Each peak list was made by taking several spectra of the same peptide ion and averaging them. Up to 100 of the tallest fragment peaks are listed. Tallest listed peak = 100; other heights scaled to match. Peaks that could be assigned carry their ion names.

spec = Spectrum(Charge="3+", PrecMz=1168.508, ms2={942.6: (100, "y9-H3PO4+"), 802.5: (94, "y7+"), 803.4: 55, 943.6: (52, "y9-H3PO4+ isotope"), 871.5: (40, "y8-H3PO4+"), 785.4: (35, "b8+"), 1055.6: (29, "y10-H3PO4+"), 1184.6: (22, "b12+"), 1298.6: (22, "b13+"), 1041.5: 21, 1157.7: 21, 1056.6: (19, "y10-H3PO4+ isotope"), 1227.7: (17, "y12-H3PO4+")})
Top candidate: TGGDDTTHITNANYGSNNESEATIAS(+79.97)PVETTQK - likely

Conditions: The sample material stems from Zea mays. The experiment used HCD for fragmentation. Low-resolution MS/MS; allow 0.5 m/z on fragment masses.